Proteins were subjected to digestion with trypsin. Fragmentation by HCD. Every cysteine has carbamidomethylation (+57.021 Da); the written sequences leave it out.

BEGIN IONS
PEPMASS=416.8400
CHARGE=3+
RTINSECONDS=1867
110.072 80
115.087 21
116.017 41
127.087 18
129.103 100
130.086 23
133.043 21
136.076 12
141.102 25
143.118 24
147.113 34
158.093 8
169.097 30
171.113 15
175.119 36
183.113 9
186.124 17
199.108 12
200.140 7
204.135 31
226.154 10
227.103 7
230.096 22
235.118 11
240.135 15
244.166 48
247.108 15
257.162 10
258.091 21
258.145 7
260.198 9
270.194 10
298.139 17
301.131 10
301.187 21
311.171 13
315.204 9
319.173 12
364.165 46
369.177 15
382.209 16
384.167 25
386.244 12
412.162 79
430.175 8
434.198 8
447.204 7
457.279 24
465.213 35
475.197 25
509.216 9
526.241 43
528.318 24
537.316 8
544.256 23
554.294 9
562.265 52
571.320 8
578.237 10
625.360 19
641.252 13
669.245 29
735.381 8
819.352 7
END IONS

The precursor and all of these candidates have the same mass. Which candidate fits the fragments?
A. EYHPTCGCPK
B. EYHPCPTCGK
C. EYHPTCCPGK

B. b and y ions with a match: 4 for A, 7 for B and 5 for C.

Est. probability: 90%
Peak annotations: 147.11: y1, 204.14: y2, 364.17: y3, 465.21: y4, 562.27: y5, 819.35: y7, 430.18: b3, 129.10: y1-H2O, 130.09: y1-NH3, 186.12: y2-H2O, 447.20: y4-H2O, 544.26: y5-H2O, 412.16: b3-H2O, 509.22: b4-H2O, 669.25: b5-H2O, 110.07: imm. H, 133.04: imm. C(cam), 136.08: imm. Y